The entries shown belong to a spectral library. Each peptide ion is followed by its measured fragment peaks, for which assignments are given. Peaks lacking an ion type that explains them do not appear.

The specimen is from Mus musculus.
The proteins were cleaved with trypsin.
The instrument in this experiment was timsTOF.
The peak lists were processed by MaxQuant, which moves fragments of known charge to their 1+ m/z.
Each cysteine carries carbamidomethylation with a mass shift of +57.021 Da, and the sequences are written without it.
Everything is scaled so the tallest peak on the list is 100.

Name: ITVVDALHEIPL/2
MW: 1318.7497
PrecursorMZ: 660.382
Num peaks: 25
102.055 2 imm(E)
110.072 5 imm(H)
173.129 5 int(TV-28)
187.144 16 a2
197.129 15 b2-18
201.124 4 int(TV)
215.139 16 b2
229.155 100 y2
267.109 5 int(HE)
296.197 13 b3-18
314.208 2 b3
362.180 3 int(LHE-18)
380.193 9 int(LHE)
437.215 2 int(DALH)
451.230 3 int(ALHE)
493.278 2 int(LHEI)
581.330 3 b6-18
599.340 3 b6
712.425 2 b7
849.483 9 b8
950.533 4 a9
960.517 3 b9-18
978.526 31 b9
1063.616 2 a10
1091.609 10 b10
Match confidence: 99%